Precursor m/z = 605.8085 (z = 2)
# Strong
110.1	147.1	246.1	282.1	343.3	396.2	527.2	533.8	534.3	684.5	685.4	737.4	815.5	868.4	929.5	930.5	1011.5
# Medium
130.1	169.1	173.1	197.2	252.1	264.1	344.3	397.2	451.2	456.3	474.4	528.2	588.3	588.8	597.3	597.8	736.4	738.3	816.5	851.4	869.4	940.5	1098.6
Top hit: GSHNMPLMPVK
Confidence: confident, 99%
Other contenders: nothing close
Mods: none
Precursor error: +2.2 ppm
Matched intensity: 76%
Cleavages seen: 8 of 10
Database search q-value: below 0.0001
Source protein: Fructose-1,6-bisphosphate aldolase/phosphatase (fbp, A9A3J9)
Location: 266-276
Protein's organism: Nitrosopumilus maritimus
Fragment assignments:
110.1	immonium H
130.1	y1-NH3
147.1	y1
246.1	y2
264.1	b3-H2O
282.1	b3
343.3	y3
396.2	b4
397.2	b4 M+1
456.3	y4-H2O
474.4	y4
527.2	b5
528.2	b5 M+1
533.8	y9^2
684.5	y6
685.4	y6 M+1
737.4	b7
738.3	b7 M+1
815.5	y7
816.5	y7 M+1
851.4	b8-NH3
868.4	b8
869.4	b8 M+1
929.5	y8
930.5	y8 M+1

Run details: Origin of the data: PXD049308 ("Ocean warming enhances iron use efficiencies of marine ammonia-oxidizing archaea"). Sampled organism(s): Nitrosopumilus maritimus SCM1. Recorded for this sample: strain: SCM1; material: whole cells; medium: trace metal clean medium with 1 mM ammonia. The peptides result from digestion with trypsin. MS used: Orbitrap Fusion. Fragment tolerance: 0.5 m/z.